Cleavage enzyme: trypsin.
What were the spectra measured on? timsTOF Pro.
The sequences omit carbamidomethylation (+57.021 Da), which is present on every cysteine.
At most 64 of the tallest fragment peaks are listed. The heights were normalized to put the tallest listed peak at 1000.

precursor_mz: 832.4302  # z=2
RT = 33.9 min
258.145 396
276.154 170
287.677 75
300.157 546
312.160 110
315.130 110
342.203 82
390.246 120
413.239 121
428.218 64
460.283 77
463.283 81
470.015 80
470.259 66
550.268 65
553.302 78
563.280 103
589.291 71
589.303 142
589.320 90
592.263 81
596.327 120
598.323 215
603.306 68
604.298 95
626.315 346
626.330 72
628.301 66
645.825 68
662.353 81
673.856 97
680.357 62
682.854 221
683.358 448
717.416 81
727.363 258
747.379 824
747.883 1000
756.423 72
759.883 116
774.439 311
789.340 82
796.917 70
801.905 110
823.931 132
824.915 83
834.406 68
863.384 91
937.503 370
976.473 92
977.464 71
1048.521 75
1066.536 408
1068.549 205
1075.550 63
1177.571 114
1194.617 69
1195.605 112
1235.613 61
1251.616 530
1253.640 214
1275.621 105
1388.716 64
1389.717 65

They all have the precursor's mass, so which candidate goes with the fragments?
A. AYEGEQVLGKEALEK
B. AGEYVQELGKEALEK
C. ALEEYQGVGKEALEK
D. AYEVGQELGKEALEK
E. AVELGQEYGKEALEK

The answer is E, AVELGQEYGKEALEK. Totals of matched b and y ions: 9 for A, 9 for B, 9 for C, 9 for D and 21 for E.

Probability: 99%
Peaks accounted for: 258.145 [y2-H2O]; 276.154 [y2]; 300.157 [b3]; 315.130 [int GQE]; 342.203 [int VEL]; 413.239 [b4]; 460.283 [y4]; 470.259 [b5]; 589.291 [y10-NH3 2+]; 589.320 [y5]; 598.323 [b6]; 626.315 [y11 2+]; 673.856 [y12-H2O 2+]; 682.854 [y12 2+]; 717.416 [y6]; 727.363 [b7]; 747.379 [y13 2+]; 747.883 [y13 2+ isotope]; 756.423 [y7-H2O]; 774.439 [y7]; 796.917 [y14 2+]; 823.931 [parent-NH3 2+]; 937.503 [y8]; 1048.521 [y9-H2O]; 1066.536 [y9]; 1075.550 [b10]; 1177.571 [y10-NH3]; 1194.617 [y10]; 1251.616 [y11]; 1275.621 [b12]; 1388.716 [b13]; 1389.717 [b13 isotope]